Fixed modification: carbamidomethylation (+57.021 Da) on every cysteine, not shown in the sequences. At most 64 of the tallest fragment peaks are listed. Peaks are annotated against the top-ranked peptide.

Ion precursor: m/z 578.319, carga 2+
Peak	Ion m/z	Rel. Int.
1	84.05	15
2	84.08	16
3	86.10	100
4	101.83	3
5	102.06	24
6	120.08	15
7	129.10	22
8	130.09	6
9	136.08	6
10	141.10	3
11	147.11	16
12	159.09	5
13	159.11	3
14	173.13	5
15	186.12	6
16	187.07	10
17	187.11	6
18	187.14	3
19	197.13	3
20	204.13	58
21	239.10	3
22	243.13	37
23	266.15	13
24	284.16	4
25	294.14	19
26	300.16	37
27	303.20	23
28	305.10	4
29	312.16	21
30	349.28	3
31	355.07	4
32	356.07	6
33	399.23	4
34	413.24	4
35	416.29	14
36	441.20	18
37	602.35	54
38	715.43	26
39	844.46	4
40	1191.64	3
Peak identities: 147.11 (y1+ +K); 204.13 (y2+ +G); 303.20 (y3+ +V); 416.29 (y4+ +L); 602.35 (y6+ +GE); 715.43 (y7+ +L); 312.16 (b3+ +(pyro)-QSL); 441.20 (b4+ +E); 129.10 (y1-H2O+); 130.09 (y1-NH3+); 186.12 (y2-H2O+); 187.11 (y2-NH3+); 294.14 (b3-H2O+); 84.05 (a1+); 284.16 (a3+); 187.07 (int GE); 243.13 (int LE); 300.16 (int ELG); 399.23 (int GELV); 413.24 (int LELG); 84.08 (immonium K-NH3); 86.10 (immonium L/I); 102.06 (immonium E)
What it could be:
* (pyro)-QSLELGELVGK	99%
Formula: C51H86N12O18; Matched intensity: 86%; Bond coverage: 7 of 10; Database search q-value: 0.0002; Protein: Carboxymethylenebutenolidase (SMACR_07279, A0A8S8ZN25); Position in protein: 119-129; Protein's organism: Sordaria macrospora; Precursor neutral mass: 1154.623 Da

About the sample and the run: This sample is of Sordaria macrospora origin. Sample conditions: genotype: wild type; medium: SWG medium. The proteins underwent trypsin digestion. Spectra were recorded on Q Exactive HF using HCD fragmentation.